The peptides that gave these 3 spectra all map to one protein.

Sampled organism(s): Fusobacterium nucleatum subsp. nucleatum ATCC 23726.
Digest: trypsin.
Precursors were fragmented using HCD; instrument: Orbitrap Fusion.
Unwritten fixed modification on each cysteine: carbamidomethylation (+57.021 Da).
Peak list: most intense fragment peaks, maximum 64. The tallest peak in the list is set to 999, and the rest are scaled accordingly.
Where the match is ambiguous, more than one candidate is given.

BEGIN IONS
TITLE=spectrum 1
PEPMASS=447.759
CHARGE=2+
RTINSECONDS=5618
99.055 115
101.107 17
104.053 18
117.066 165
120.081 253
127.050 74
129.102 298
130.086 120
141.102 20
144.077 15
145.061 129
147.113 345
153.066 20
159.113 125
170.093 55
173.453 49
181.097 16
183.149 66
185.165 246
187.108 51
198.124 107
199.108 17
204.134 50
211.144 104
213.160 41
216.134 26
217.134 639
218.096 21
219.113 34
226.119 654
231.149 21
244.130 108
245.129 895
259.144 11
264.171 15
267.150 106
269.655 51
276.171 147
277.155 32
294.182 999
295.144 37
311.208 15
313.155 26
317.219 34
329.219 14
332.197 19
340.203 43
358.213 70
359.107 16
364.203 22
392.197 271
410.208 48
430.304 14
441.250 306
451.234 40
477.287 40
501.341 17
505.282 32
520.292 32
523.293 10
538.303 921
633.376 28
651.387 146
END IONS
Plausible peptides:
- GSVIPFFK, probability 0.99
Matched peaks:
mz,ion
101.11,immonium K
117.07,a2
120.08,immonium F
127.05,b2-H2O
129.10,y1-H2O
130.09,y1-NH3
145.06,b2
147.11,y1
159.11,int(SV-CO)
183.15,int(IP-CO)
185.17,int(VI-CO)
187.11,int(SV)
211.14,int(IP)
213.16,int(VI)
216.13,a3
217.13,int(PF-CO)
226.12,b3-H2O
244.13,b3
245.13,int(PF)
267.15,int(FF-CO)
269.66,y4²⁺
276.17,y2-H2O
277.16,y2-NH3
294.18,y2
295.14,int(FF)
358.21,int(IPF)
392.20,int(PFF)
441.25,y3
505.28,int(IPFF)
520.29,y4-H2O
538.30,y4
651.39,y5

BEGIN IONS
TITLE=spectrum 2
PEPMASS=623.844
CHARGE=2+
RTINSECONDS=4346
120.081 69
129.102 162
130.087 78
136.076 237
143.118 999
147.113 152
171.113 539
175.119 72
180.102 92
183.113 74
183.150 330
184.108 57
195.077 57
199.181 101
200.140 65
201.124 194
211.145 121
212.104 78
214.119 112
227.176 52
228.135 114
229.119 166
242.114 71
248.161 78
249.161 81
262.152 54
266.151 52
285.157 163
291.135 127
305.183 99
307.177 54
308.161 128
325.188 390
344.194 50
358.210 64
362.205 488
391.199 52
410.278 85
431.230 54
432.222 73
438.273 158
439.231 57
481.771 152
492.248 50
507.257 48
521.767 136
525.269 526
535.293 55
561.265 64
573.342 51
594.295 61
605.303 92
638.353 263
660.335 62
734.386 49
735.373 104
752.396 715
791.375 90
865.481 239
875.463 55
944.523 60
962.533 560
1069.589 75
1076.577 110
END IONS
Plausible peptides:
- AVNPINLYGGTK, probability 0.99
Matched peaks:
mz,ion
129.10,y1-H2O
130.09,y1-NH3
136.08,immonium Y
143.12,a2
147.11,y1
171.11,b2
183.15,int(PI-CO)
184.11,int(NP-CO)
200.14,int(IN-CO)
211.15,int(PI)
212.10,int(NP)
214.12,int(VN)
228.14,int(IN)
248.16,y2
285.16,b3
305.18,y3
325.19,int(NPI)
344.19,y4-H2O
362.21,y4
391.20,int(NLY)
438.27,int(PINL)
439.23,int(NPIN)
481.77,y9²⁺
507.26,y5-H2O
525.27,y5
638.35,y6
734.39,y7-H2O
735.37,y7-NH3
752.40,y7
865.48,y8
944.52,y9-H2O
962.53,y9
1076.58,y10

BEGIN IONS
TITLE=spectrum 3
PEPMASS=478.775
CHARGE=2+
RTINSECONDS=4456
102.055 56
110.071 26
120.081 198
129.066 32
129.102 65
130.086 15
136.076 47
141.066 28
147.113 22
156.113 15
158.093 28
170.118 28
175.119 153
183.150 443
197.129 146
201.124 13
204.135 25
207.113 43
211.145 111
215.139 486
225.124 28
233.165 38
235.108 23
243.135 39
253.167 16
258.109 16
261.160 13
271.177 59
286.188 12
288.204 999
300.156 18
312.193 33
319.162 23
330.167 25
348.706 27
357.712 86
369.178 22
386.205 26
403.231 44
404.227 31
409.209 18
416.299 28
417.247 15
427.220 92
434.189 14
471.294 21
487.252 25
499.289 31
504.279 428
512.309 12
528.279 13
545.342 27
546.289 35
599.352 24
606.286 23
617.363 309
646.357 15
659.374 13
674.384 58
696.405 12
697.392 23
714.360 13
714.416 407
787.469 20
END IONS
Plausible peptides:
- ELPITDLR, probability 0.99
Matched peaks:
mz,ion
102.06,a1
158.09,y1-NH3
175.12,y1
183.15,int(LP-CO)
211.15,int(LP)
215.14,a2
225.12,b2-H2O
243.14,b2
271.18,y2-NH3
288.20,y2
312.19,a3
330.17,int(ITD)
348.71,y6-H2O²⁺
357.71,y6²⁺
386.21,y3-NH3
403.23,y3
427.22,int(PITD)
487.25,y4-NH3
504.28,y4
599.35,y5-H2O
617.36,y5
696.41,y6-H2O
697.39,y6-NH3
714.42,y6

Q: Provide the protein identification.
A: UDP-N-acetylglucosamine 4,6-dehydratase (pseB, D5RFG3).

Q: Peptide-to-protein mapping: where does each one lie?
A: AVNPINLYGGTK (135-146), GSVIPFFK (180-187), ELPITDLR (196-203).

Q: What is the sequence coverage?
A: They cover 8% of the protein, 28 of its 336 residues.